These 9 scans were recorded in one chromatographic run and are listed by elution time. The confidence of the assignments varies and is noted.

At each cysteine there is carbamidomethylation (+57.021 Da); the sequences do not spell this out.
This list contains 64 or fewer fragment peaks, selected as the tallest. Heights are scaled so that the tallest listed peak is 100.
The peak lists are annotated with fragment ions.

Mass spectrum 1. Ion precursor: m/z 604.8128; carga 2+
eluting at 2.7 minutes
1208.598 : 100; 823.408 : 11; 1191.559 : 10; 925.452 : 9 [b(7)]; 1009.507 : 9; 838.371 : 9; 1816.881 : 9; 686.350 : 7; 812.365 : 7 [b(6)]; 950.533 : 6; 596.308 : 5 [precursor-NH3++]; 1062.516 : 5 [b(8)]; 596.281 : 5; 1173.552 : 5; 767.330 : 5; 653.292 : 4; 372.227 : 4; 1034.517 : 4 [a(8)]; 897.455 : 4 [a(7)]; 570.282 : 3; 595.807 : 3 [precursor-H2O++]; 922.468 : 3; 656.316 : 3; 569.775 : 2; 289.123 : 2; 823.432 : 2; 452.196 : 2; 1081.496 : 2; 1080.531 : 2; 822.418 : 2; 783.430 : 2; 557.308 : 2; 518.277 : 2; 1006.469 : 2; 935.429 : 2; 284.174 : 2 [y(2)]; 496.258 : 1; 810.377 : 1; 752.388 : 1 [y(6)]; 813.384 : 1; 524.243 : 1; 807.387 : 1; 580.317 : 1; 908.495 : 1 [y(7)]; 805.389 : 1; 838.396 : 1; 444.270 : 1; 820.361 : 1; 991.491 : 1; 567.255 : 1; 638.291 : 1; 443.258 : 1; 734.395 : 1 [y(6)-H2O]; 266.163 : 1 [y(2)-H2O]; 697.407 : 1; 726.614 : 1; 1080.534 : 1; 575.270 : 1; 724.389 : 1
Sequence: YHRPEEIHK
Chance of being right: 0.85
Next best: other (0.15)
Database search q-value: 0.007

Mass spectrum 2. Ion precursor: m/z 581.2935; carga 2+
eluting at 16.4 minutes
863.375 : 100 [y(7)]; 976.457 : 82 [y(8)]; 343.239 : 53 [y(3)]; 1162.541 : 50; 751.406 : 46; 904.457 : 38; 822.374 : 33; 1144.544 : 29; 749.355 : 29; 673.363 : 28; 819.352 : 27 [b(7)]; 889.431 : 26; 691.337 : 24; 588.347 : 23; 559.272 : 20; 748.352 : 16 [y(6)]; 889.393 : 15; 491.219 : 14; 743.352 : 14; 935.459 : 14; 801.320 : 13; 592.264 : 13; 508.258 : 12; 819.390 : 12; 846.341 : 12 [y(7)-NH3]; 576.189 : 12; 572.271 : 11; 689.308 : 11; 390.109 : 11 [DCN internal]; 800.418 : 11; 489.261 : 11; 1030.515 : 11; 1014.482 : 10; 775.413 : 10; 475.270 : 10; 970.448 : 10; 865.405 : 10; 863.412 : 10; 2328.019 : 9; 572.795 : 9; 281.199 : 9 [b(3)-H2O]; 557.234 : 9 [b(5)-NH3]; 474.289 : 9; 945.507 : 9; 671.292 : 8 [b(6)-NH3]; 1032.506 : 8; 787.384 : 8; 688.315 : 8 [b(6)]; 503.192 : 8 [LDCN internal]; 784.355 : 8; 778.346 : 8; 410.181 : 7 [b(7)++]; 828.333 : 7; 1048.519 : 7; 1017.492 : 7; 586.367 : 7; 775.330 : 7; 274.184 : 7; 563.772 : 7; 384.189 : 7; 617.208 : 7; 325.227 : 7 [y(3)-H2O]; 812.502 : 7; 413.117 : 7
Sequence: GKLDCNMPVK
Chance of being right: 0.95
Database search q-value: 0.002

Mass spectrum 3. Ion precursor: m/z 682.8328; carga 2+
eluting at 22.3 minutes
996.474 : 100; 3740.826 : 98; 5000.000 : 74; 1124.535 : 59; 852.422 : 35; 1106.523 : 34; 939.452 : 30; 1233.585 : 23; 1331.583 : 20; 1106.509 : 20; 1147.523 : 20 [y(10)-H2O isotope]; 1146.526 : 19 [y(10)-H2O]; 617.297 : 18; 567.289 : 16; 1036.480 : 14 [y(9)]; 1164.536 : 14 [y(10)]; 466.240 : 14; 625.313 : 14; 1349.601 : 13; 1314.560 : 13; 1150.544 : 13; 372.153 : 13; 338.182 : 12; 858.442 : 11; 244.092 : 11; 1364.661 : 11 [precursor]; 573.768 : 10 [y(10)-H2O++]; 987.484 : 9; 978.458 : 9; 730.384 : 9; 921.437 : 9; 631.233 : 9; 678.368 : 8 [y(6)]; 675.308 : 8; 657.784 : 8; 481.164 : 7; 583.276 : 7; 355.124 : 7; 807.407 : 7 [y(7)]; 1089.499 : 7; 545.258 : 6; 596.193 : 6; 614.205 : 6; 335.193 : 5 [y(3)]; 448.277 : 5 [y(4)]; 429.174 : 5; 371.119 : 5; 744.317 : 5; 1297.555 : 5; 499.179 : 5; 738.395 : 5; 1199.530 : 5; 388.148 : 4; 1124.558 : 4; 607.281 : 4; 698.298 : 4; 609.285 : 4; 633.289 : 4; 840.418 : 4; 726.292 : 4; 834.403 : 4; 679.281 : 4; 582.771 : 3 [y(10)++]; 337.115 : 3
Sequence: SIQNDETEISTK
Chance of being right: 0.90
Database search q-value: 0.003

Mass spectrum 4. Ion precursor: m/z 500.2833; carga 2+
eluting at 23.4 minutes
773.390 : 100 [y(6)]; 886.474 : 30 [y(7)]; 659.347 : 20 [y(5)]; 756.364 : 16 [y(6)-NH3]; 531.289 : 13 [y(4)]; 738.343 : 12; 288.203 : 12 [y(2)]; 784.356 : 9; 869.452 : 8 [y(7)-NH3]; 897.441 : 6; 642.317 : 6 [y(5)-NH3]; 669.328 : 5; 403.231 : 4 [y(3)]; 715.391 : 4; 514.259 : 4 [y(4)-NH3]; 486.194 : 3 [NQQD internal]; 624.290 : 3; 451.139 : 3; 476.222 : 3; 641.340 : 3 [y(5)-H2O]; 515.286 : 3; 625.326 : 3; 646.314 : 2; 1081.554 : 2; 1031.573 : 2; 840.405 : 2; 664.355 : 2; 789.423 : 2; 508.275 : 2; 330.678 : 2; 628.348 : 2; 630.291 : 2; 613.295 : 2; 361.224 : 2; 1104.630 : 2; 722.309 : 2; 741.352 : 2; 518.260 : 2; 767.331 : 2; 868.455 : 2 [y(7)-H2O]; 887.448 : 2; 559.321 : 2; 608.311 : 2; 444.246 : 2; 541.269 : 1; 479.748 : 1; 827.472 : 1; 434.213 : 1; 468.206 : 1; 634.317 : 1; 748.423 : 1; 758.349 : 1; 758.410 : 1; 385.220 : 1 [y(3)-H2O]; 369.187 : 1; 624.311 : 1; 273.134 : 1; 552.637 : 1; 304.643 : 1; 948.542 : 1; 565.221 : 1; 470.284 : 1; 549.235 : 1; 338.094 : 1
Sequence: ILNQQDLR
Chance of being right: 0.99
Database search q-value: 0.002

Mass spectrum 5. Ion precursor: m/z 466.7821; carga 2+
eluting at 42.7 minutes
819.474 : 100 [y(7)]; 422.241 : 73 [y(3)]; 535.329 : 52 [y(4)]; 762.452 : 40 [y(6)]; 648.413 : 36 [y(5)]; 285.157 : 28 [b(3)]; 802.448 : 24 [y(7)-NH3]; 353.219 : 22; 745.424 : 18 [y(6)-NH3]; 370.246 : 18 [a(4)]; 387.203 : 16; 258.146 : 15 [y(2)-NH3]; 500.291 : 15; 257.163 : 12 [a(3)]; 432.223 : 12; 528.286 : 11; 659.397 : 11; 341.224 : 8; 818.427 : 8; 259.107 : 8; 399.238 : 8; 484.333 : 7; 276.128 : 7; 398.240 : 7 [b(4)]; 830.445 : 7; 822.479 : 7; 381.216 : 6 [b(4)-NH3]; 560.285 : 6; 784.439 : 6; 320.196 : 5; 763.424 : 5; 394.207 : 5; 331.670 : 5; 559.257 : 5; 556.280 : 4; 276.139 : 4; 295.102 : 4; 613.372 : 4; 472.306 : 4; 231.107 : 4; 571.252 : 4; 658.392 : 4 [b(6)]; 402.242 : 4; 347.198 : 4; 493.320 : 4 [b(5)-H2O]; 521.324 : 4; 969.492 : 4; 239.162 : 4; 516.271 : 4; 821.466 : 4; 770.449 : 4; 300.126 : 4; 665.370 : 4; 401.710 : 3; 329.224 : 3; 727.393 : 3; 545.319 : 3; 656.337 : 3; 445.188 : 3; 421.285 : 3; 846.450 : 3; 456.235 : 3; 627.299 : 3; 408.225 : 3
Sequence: LGNLIFQK
Chance of being right: 0.98
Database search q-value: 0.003

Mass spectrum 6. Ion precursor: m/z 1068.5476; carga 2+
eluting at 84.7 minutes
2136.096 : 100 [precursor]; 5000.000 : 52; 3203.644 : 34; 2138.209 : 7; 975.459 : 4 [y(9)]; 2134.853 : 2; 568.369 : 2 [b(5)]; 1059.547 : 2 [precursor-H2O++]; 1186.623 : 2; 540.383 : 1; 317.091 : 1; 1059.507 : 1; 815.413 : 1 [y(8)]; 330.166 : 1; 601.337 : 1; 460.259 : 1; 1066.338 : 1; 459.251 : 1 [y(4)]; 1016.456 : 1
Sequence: LLLEVTYESICDAGINPTK
Chance of being right: 0.60
Next best: other (0.40)

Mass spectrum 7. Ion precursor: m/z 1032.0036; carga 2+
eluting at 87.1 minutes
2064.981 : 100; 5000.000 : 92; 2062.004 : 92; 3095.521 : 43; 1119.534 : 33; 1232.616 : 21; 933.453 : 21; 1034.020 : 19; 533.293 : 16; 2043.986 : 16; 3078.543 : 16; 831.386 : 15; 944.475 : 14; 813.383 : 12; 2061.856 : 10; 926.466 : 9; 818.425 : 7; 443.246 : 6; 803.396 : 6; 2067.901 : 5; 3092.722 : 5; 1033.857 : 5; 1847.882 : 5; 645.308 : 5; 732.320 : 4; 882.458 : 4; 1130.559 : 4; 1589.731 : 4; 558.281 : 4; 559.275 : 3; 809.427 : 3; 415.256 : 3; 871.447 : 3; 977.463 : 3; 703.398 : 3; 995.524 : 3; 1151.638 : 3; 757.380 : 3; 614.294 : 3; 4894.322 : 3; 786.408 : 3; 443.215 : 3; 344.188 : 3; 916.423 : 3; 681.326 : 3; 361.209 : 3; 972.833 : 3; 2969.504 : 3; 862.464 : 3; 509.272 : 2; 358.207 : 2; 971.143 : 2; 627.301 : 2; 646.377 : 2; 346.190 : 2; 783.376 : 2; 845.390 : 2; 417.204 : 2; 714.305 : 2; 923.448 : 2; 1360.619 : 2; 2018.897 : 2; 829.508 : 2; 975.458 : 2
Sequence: no peptide assigned

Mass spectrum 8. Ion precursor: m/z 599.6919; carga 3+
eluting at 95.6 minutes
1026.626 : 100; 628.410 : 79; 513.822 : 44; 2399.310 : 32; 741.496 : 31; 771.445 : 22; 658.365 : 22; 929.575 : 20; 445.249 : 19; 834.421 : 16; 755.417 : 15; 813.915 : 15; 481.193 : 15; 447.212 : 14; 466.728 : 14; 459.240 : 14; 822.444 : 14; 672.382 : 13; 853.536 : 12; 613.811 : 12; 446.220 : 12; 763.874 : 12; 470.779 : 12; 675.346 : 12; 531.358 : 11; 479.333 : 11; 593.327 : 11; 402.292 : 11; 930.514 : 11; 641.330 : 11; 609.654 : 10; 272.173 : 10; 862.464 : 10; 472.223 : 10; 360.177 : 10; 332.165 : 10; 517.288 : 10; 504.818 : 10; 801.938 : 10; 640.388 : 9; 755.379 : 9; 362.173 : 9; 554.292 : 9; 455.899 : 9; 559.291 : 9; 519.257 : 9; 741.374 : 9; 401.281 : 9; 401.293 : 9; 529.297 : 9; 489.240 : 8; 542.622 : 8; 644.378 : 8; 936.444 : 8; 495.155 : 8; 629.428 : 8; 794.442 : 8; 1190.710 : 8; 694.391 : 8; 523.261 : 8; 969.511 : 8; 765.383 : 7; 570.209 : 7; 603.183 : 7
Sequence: no peptide assigned

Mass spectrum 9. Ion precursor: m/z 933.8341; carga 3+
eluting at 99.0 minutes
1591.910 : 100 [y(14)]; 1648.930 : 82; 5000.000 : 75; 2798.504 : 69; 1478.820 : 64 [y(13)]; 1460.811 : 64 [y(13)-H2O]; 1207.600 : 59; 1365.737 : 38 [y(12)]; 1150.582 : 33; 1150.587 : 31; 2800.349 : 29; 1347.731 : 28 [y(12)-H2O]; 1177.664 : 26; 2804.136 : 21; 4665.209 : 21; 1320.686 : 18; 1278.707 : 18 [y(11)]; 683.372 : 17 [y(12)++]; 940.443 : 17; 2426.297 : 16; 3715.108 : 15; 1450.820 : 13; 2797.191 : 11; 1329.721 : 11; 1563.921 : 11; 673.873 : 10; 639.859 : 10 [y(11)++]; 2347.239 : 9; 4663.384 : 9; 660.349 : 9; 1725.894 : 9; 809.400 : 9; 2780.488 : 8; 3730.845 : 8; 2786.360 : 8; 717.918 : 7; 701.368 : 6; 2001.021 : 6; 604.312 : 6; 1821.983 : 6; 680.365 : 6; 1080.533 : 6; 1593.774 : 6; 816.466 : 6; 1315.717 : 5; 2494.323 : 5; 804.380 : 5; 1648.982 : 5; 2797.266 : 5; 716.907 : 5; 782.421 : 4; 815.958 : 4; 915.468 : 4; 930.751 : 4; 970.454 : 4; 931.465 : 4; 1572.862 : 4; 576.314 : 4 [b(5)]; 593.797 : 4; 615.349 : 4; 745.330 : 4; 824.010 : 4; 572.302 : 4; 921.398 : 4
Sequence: DAYLLQPHAAQIISIFRMLGIGDEK
Chance of being right: 0.90
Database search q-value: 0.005

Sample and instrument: Organism of origin: Adineta vaga. Sample conditions: material: whole animal soluble protein extract. Enzyme: trypsin. Spectrometer: timsTOF Pro.